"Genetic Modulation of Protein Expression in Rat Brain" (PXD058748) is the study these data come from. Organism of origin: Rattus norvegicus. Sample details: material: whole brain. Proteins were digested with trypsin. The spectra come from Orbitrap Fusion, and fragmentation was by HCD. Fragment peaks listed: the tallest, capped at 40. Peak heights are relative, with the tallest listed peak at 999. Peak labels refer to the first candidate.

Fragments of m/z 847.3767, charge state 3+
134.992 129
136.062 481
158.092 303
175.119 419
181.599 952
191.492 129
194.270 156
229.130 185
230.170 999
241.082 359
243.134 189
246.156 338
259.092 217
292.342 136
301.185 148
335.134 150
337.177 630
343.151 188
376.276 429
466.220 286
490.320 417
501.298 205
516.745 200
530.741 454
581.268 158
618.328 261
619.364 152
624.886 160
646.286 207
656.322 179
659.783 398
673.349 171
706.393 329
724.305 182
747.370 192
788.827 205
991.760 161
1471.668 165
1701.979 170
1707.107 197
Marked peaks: 376.28 -> y1, 490.32 -> y2, 619.36 -> y3, 706.39 -> y4, 501.30 -> b2, 673.35 -> b4, 337.18 -> b4(2+), 466.22 -> b6(2+), 530.74 -> b7(2+), 659.78 -> b9(2+), 724.31 -> b10(2+), 788.83 -> b11(2+), 656.32 -> b4-NH3, 230.17 -> whole tag
Peptide: (+229.16)-RDGDEEEEEEEEESENK(+229.16)
Confidence: 99%
Chemical formula: C95[13C]8H160N24[15N]2O48; Monoisotopic mass: 2539.1087 Da; Precursor mass error: -0.2 ppm; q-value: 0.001; Neutral mass: 2539.108 Da